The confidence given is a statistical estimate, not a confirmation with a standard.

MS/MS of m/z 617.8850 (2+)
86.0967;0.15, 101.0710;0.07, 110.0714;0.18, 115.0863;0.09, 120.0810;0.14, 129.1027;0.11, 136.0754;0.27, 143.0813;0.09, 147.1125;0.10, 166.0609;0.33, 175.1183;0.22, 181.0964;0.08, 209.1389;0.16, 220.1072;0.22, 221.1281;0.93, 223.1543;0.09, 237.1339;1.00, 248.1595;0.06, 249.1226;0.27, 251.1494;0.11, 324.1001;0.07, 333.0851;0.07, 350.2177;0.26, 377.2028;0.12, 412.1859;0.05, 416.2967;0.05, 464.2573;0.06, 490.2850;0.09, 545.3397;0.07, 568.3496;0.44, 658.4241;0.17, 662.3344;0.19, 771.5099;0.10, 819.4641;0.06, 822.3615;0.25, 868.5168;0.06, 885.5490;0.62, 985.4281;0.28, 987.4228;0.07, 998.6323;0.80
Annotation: 86.10 = immonium L/I | 110.07 = immonium H | 175.12 = y1 | 209.14 = a2 | 223.15 = int. HI-CO | 237.13 = b2 | 251.15 = int. HI | 350.22 = b3 | 416.30 = y3 | 464.26 = b4 | 545.34 = y4 | 568.35 = y9 2+ | 658.42 = y5 | 771.51 = y6 | 819.46 = b7 | 868.52 = y7-NH3 | 885.55 = y7 | 998.63 = y8
Match: VHINILEIKR
Assignment confidence: very strong
Modifications: none | Molecular formula: C56H99N17O14 | Calculated mass: 1233.7557 Da | Matched intensity: 54% | Backbone bonds with an ion: 8 of 9 | Protein match: Small ribosomal subunit protein uS3 (rpsC, A0ABM5M3U0) | Location: 98-107 | Protein's organism: Bacillus atrophaeus | Neutral mass: 1233.755 Da | Order not fixed by the main ion series: I8-K9
Probable second peptide in the scan: TFYC(cam)GDITEK, charge 2, m/z 617.28; its peaks: 147.11 = y1 | 249.12 = b2 | 377.20 = y3 | 412.19 = b3 | 490.29 = y4 | 662.33 = y6 | 822.36 = y7 | 985.43 = y8

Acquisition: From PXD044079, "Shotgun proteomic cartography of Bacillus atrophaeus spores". The sample was sourced from Bacillus atrophaeus ATCC 9372. Conditions of this sample: strain: ATCC 9372; material: spores; extract: SDS-PAGE single band, trypsin digest. For digestion, trypsin was used. The instrument in this experiment was Q Exactive HF.